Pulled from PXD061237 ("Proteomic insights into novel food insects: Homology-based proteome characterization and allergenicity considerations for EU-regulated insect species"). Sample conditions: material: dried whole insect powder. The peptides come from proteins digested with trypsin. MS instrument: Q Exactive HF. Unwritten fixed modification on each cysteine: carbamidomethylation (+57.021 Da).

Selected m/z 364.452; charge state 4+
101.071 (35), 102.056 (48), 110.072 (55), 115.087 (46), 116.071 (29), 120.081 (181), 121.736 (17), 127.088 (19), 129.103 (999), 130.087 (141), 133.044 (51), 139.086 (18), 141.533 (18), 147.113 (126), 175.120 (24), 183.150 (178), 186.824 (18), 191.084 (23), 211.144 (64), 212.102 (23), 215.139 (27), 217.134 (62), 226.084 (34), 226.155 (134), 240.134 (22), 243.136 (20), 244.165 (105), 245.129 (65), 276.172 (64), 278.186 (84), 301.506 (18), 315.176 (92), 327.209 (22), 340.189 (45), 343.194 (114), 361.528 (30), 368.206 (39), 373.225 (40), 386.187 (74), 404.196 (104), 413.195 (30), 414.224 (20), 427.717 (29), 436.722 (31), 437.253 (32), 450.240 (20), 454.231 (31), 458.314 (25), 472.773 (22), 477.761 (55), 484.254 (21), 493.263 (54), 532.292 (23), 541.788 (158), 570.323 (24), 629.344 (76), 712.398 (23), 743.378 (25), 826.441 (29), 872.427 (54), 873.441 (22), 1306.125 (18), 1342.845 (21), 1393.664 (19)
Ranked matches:
#1 PFKPIENPKCPK (0.99)
Mods: only the fixed ones
Molecular formula: C67H107N17O17S
Explained intensity: 68%
Cleavages seen: 11 of 11
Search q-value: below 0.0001
Source protein: LIM zinc-binding domain-containing protein (GEV33_013771, A0A8J6L7Q2)
Protein positions: 2-13
Observed mass: 1453.779 Da
Stretches of unproven order: none
Labelled peaks:
y1 147.113
y2 244.165
y3 404.196
y4 532.292
y5 629.344
y5(2+) 315.176
y6 743.378
y7 872.427
y7(2+) 436.722
y8(2+) 493.263
y9(2+) 541.788
y9(3+) 361.528
y11(4+) 340.189
b2 245.129
b3 373.225
b6 712.398
b7 826.441
y1-H2O 129.103
y1-NH3 130.087
y2-H2O 226.155
y3-H2O 386.187
y7-H2O(2+) 427.717
y8-H2O(2+) 484.254
a2 217.134
int(PIEN) 454.231
immonium E 102.056
immonium F 120.081
immonium C(cam) 133.044